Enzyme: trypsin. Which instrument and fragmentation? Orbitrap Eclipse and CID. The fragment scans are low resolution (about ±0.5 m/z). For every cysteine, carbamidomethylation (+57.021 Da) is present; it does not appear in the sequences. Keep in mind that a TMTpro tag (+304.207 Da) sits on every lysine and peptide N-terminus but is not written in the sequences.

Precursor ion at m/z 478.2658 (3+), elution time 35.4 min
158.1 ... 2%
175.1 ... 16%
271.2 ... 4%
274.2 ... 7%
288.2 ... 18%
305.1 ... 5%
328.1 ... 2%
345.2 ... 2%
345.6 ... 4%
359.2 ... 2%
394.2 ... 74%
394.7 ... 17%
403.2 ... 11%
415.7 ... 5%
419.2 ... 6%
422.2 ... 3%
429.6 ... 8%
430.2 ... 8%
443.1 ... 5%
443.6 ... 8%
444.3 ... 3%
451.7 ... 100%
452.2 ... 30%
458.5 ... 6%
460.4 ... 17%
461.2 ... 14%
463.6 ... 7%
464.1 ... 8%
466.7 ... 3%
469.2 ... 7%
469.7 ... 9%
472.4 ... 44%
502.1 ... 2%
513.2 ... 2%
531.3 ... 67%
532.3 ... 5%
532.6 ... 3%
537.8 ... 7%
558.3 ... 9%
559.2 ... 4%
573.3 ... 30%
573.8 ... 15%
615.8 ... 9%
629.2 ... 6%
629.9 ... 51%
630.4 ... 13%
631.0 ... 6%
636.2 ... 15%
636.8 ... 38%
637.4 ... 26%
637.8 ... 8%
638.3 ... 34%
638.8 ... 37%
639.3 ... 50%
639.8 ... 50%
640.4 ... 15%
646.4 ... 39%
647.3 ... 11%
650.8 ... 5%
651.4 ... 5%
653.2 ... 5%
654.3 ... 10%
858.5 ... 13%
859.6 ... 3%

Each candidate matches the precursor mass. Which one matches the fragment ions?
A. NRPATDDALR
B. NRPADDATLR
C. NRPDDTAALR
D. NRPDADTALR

Best fit: C

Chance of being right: 99%
Explained peaks: 175.1: y1; 359.2: y3; 531.3: y5; 646.4: y6; 858.5: y8; 429.6: y8²⁺; 419.2: b1; 394.2: b4²⁺; 451.7: b5²⁺; 537.8: b7²⁺; 573.3: b8²⁺; 629.9: b9²⁺; 158.1: y1-NH3; 271.2: y2-NH3; 558.3: b2-NH3; 288.2: y2 or b2²⁺; 472.4: p-H2O³⁺; 532.3: y5 iso1; 559.2: b2-NH3 iso1; 647.3: y6 iso1; 859.6: y8 iso1